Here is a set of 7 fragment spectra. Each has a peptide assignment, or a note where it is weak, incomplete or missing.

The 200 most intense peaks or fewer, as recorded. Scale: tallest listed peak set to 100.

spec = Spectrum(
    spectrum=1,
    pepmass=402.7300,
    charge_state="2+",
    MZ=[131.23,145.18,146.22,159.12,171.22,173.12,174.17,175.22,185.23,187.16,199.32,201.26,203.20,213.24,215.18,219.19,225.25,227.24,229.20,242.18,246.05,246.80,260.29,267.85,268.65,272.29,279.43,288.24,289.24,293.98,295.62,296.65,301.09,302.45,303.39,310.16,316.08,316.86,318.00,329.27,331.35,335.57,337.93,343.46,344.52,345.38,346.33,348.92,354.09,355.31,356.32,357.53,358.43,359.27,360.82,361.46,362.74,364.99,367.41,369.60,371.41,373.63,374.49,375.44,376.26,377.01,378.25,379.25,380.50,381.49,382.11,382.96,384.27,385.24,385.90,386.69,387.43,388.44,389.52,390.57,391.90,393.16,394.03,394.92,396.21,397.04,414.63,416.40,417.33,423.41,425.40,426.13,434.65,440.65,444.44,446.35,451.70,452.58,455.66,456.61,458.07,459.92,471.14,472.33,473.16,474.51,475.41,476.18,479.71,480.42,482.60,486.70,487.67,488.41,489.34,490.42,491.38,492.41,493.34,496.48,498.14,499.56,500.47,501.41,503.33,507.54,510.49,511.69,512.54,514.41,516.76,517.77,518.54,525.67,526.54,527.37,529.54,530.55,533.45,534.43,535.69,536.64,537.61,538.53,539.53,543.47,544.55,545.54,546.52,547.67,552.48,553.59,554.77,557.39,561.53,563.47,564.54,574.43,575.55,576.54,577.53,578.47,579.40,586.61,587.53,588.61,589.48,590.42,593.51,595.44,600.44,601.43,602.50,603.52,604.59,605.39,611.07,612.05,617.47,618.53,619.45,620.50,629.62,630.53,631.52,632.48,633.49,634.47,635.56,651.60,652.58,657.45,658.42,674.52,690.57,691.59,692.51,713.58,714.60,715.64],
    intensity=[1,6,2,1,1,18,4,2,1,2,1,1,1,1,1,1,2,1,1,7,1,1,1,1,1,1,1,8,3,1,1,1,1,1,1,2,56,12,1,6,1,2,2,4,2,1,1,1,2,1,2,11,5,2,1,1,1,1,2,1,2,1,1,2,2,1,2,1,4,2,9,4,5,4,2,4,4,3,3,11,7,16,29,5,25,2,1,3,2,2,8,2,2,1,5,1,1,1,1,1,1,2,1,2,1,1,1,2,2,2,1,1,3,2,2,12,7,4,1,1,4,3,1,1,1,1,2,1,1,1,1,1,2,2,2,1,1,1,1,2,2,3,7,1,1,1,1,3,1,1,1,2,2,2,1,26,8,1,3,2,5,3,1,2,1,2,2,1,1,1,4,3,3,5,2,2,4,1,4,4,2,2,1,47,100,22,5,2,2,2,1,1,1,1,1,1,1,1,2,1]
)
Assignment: no confident match

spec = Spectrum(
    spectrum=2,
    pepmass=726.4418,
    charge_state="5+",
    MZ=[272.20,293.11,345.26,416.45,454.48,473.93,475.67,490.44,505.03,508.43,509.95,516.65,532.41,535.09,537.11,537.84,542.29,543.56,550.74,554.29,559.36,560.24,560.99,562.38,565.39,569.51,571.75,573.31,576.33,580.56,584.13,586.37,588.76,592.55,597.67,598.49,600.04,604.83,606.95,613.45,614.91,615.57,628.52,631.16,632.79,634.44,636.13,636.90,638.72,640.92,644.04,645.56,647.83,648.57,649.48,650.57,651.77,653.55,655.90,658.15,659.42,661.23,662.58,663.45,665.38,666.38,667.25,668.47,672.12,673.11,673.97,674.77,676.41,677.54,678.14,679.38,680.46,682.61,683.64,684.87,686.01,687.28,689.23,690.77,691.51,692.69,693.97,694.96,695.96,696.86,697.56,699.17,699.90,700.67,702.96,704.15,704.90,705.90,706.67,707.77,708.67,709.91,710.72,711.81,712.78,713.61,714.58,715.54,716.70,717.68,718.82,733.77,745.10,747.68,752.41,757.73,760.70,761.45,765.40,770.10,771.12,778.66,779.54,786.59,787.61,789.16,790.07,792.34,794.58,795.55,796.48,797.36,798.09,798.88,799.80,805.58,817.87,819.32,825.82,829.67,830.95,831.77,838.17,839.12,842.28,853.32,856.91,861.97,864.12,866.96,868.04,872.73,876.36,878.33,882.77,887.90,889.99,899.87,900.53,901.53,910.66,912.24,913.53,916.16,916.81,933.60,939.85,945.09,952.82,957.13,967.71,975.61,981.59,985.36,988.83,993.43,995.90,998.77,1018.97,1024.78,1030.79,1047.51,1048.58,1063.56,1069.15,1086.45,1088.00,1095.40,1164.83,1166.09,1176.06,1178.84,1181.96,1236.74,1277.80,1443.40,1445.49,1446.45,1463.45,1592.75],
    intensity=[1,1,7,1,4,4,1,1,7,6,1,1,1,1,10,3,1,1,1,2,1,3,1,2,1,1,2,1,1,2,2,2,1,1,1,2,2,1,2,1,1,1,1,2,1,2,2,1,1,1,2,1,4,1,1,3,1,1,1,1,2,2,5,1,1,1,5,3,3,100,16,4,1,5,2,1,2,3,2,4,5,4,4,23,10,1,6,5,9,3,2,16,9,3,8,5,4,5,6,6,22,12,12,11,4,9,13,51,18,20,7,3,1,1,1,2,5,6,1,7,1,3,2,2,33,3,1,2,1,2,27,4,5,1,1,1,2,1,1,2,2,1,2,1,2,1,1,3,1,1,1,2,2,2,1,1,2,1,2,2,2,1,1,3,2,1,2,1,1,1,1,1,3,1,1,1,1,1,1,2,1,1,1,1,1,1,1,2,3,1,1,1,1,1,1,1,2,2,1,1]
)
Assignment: not identified

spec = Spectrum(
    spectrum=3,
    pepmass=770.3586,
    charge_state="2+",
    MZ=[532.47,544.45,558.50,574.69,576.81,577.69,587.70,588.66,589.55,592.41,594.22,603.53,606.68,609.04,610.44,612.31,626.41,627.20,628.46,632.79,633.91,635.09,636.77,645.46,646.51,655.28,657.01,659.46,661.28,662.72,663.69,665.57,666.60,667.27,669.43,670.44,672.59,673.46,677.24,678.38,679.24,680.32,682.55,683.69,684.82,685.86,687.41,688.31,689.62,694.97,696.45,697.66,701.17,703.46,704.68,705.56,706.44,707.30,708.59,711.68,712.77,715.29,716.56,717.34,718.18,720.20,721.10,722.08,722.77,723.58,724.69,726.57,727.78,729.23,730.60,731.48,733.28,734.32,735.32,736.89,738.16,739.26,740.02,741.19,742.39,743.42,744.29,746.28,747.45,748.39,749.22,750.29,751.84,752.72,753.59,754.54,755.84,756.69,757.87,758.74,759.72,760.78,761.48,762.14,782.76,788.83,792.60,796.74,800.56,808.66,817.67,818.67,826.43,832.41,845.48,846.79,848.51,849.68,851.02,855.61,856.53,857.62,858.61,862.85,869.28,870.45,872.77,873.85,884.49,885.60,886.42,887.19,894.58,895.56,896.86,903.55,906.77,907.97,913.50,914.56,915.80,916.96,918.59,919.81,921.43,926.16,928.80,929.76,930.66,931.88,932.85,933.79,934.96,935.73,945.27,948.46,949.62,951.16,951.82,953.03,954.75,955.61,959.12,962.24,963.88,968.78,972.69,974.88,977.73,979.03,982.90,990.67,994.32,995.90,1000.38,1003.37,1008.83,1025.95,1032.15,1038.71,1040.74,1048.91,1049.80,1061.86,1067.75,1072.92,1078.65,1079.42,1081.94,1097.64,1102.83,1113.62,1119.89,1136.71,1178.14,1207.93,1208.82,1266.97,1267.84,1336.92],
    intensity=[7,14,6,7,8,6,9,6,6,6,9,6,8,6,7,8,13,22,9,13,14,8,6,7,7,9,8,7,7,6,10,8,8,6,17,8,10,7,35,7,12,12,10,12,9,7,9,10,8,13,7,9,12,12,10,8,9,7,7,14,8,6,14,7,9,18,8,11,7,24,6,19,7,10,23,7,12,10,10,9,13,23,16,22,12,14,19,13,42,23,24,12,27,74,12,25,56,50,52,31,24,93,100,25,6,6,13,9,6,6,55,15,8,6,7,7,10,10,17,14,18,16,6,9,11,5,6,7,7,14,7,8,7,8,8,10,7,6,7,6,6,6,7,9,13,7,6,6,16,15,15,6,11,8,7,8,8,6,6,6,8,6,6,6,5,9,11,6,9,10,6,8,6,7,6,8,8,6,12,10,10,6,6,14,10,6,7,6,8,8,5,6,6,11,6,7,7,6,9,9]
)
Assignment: TTEM[Oxidation]MIGDLQAEGK
Estimated probability: 25%
Other contenders: TTEMM[Oxidation]IGDLQAEGK [5%]
The site of the modification is ambiguous.
Fragment ions (first sequence): y5 532.47, y6 645.46, y7 760.78, y8 817.67, y9 930.66, y10 1061.86, y11 1208.82, b5 610.44, b6 723.58, b8 895.56, b10 1136.71, b12 1336.92, b5-H2O 592.41, b9-H2O 990.67, p-H2O^2+ 761.48, b6 isotope 724.69, y8 isotope 818.67

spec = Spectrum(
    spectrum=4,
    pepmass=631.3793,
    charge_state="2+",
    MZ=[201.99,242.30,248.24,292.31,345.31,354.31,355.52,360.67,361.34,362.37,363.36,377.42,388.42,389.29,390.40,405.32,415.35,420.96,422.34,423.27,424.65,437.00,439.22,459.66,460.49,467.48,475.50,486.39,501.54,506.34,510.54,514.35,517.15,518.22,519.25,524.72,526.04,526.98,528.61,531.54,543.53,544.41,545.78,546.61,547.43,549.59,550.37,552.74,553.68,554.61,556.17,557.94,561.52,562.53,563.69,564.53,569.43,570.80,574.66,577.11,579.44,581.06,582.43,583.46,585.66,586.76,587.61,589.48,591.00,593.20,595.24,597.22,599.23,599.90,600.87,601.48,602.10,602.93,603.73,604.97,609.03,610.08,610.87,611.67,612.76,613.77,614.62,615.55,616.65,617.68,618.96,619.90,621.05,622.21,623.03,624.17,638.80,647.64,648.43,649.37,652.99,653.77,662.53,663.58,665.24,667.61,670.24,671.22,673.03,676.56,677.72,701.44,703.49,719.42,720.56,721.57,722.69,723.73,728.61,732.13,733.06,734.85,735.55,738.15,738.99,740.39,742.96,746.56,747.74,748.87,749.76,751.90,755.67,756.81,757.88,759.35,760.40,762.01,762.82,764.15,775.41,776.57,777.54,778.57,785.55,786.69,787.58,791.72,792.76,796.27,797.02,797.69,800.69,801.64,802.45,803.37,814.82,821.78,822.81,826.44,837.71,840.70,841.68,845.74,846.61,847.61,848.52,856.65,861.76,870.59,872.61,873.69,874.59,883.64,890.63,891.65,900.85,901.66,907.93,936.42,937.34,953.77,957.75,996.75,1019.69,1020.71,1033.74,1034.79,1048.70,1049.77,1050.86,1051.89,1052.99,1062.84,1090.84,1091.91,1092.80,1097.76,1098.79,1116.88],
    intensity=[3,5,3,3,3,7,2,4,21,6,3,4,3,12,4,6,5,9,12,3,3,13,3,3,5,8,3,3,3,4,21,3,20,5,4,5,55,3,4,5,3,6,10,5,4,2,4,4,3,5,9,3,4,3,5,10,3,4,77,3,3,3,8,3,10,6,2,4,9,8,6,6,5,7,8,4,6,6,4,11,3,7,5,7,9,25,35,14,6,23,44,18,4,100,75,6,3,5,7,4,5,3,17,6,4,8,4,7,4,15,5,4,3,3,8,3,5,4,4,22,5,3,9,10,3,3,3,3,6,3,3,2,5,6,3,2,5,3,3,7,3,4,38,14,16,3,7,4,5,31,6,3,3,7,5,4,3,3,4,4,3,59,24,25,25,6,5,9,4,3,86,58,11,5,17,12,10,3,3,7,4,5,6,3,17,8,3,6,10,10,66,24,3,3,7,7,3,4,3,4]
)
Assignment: unassigned

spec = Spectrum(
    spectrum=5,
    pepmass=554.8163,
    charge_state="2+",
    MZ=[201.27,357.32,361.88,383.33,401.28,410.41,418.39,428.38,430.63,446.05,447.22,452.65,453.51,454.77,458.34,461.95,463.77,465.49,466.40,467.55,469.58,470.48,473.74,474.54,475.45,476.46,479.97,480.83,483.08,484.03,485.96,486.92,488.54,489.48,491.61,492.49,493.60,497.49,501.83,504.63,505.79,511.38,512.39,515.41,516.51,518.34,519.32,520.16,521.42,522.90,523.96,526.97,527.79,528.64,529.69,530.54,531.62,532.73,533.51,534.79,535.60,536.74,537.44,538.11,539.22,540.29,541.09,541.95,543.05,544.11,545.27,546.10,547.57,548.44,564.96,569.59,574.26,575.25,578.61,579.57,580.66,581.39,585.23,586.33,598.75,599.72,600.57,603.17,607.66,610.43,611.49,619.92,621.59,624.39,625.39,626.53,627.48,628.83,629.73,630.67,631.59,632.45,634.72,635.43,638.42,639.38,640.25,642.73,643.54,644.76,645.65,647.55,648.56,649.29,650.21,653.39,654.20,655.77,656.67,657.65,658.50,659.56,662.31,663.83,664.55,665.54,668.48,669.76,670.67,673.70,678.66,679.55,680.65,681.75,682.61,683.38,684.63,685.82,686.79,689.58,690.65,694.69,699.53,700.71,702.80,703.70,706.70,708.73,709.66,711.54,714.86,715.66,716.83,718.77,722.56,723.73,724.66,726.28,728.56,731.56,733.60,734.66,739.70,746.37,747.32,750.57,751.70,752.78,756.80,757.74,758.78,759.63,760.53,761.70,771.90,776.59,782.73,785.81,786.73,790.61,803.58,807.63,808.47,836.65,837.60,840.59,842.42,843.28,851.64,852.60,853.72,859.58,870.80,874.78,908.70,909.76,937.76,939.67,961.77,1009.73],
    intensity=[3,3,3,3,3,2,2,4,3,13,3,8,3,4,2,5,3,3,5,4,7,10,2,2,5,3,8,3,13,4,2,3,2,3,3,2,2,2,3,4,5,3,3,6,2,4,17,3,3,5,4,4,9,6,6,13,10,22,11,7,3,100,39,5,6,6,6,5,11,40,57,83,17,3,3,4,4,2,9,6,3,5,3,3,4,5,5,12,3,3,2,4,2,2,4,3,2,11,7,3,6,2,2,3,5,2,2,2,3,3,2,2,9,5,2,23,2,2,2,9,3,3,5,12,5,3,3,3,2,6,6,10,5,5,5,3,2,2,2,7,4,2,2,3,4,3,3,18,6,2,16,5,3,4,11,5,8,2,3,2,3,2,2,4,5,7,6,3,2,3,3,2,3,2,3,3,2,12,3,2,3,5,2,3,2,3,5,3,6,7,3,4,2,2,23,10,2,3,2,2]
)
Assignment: VTTVELFTAK
Estimated probability: 40%
Fragment ions: y4 466.40, y6 708.73, y8 908.70, b5 530.54, b6 643.54, p-H2O^2+ 546.10, y6 isotope 709.66, y8 isotope 909.76

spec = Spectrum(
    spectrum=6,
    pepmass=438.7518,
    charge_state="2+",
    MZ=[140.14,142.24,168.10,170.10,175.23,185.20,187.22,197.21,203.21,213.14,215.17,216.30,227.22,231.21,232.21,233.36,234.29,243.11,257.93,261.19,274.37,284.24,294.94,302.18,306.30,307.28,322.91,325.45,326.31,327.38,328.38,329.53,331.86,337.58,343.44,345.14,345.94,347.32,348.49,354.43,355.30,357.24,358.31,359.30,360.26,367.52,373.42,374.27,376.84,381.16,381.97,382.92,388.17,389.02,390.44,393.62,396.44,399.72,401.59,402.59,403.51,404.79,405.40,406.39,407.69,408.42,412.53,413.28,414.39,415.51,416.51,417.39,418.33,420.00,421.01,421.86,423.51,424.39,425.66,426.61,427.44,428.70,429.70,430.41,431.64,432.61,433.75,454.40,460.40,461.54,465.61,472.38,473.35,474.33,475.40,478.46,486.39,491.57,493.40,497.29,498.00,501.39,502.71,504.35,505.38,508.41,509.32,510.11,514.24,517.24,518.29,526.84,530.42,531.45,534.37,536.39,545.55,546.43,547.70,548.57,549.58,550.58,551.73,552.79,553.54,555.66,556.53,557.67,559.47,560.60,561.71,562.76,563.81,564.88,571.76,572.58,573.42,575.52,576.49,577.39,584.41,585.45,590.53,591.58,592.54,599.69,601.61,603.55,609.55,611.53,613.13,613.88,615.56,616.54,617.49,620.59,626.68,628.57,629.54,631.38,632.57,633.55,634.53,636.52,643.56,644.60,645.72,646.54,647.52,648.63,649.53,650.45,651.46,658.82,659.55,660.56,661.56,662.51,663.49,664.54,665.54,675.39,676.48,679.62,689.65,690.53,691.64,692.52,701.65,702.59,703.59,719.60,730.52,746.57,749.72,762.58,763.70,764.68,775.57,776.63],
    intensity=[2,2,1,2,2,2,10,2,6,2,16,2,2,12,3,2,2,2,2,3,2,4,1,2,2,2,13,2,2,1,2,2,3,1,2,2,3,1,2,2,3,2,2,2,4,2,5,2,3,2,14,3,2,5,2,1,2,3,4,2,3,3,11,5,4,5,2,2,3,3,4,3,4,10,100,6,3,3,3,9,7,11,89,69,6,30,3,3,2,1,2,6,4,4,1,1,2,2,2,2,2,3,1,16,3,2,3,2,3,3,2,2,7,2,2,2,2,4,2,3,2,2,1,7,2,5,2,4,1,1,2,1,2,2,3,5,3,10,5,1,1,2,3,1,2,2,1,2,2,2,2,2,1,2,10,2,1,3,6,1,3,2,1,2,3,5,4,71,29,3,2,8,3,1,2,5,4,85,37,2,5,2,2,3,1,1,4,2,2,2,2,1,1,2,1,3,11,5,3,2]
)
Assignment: ITSAVVMR
Estimated probability: 80%
Fragment ions: y3 405.40, y4 504.35, y5 575.52, y6 662.51, y7 763.70, b2 215.17, b5 472.38, y6-H2O^2+ 322.91, a2 187.22, p-H2O^2+ 429.70, y4 isotope 505.38, y5 isotope 576.49, y6 isotope 663.49, y7 isotope 764.68

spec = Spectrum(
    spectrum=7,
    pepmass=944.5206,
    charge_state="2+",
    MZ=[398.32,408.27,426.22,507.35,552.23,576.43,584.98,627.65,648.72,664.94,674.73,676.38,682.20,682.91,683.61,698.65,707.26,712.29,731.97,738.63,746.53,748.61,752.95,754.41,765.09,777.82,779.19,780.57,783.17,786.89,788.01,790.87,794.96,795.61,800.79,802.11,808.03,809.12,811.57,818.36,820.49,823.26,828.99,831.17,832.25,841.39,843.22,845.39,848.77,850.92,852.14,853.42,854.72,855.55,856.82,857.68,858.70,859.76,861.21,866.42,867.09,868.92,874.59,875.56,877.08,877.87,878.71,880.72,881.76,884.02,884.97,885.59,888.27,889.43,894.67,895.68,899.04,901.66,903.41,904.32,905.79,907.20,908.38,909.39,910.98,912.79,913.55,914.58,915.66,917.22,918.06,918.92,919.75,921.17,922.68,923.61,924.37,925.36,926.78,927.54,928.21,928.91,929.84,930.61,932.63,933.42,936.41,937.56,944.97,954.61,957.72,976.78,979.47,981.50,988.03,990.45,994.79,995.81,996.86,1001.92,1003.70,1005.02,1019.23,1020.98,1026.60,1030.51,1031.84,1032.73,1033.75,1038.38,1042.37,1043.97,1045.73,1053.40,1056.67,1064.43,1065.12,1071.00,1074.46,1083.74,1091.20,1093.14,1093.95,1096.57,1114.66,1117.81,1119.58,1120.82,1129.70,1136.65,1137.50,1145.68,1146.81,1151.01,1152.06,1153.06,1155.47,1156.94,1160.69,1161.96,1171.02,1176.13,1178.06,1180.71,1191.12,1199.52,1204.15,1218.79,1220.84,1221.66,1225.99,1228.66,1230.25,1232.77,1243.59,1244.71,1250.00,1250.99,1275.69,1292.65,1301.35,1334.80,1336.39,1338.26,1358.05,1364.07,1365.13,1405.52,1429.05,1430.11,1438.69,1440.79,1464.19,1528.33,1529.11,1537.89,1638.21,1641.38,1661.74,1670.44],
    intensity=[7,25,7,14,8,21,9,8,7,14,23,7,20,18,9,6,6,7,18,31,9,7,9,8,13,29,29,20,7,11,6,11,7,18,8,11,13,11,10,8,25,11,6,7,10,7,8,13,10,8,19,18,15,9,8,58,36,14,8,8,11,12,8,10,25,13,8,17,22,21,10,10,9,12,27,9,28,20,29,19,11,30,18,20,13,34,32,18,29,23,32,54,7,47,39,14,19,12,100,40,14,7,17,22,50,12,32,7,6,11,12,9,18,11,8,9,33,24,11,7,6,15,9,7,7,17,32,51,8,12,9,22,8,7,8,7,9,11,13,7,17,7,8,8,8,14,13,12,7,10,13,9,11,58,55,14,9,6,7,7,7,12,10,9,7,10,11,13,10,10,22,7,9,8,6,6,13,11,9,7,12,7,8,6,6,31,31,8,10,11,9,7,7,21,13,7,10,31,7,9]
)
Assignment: no peptide assigned

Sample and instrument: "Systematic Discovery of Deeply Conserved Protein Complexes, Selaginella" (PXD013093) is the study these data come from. Biological source: Selaginella moellendorffii. Protease used: trypsin. Source instrument: Orbitrap Fusion Lumos. Expect fragment mass errors of up to 0.5 m/z.